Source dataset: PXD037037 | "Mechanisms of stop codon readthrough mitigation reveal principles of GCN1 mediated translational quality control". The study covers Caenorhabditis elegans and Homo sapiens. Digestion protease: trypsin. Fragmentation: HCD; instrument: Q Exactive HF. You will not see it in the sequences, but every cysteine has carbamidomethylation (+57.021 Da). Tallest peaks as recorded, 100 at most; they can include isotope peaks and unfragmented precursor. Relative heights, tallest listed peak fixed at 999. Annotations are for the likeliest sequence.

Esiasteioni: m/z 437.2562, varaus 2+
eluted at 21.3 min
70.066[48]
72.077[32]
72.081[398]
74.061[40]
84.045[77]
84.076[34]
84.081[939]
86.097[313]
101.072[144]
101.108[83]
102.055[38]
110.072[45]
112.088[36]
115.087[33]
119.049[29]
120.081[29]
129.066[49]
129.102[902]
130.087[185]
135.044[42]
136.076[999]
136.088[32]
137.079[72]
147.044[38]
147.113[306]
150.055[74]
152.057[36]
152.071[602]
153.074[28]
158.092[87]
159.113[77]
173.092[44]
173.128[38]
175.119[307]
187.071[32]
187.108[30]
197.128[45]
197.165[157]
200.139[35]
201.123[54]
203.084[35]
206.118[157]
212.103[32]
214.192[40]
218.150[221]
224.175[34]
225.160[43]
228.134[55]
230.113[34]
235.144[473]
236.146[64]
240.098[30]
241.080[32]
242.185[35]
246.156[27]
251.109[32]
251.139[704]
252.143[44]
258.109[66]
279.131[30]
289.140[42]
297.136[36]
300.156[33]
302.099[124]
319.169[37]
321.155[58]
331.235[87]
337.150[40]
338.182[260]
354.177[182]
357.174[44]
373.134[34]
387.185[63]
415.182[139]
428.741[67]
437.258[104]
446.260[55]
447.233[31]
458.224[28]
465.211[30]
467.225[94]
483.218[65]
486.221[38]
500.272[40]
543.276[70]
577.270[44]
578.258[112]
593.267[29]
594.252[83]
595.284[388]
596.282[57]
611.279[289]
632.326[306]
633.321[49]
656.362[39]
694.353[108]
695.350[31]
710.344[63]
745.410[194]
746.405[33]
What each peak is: y1 at 147.11; y2 at 218.15; y3 at 331.24; y4 at 446.26; y6 at 632.33; y7 at 745.41; b2 at 242.19; b5 at 543.28; b6 at 656.36; y1-H2O at 129.10; y1-NH3 at 130.09; y2-H2O at 200.14; y2-NH3 at 201.12; b2-H2O at 224.18; b2-NH3 at 225.16; b4-NH3++ at 206.12; a1 at 101.11; a2 at 214.19; p-NH3++ at 428.74; p++ at 437.26; E-H2O immonium at 84.05; K-NH3 immonium at 84.08; L/I immonium at 86.10; E immonium at 102.06
Candidates: {"KIGEDIAK": 0.99}
Formula: C38H68N10O13
Intensity explained: 35%
Backbone bonds with an ion: 6 of 7
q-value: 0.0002
Observed mass: 872.498 Da